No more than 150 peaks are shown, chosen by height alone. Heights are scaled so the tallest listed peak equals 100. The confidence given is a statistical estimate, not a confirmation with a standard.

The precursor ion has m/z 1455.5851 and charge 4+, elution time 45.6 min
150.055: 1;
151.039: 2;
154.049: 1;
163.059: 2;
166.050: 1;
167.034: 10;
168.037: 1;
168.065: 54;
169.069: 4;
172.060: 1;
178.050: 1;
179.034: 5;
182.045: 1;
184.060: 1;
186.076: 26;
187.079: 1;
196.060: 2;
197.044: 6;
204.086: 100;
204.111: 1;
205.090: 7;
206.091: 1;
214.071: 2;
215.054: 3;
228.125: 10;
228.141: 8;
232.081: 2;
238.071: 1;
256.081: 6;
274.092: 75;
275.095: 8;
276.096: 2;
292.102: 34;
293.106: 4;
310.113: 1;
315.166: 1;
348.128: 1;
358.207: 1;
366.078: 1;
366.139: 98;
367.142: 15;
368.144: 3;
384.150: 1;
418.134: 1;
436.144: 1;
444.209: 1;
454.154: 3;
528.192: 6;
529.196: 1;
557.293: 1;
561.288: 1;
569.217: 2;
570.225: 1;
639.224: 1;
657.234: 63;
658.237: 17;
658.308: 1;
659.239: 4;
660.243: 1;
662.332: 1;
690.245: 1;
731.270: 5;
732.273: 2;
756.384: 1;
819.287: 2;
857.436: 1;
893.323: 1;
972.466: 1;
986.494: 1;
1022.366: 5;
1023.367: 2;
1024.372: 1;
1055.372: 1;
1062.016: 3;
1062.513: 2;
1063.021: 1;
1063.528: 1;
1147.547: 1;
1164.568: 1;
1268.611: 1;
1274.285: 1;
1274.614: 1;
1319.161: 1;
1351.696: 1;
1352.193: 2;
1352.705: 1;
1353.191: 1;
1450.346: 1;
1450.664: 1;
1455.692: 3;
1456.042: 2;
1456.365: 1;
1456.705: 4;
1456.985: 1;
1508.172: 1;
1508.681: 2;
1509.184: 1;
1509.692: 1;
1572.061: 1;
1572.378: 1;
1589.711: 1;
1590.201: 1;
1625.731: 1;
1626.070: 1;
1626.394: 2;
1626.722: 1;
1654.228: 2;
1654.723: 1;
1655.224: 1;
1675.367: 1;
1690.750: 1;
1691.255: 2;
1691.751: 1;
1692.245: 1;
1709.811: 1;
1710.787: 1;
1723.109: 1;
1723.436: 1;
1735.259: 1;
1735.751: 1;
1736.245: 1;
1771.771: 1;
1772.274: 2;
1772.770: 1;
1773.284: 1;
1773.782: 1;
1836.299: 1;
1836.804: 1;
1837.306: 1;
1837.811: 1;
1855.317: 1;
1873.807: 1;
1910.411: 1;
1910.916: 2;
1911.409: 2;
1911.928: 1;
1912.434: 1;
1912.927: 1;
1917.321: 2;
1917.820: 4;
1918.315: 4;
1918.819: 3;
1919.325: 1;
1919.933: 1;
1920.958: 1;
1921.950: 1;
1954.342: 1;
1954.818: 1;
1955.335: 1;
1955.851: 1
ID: none found
Neutral mass: 5818.311 Da

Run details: Experimental condition: material: serum. Digest: trypsin. How were the ions fragmented? By HCD.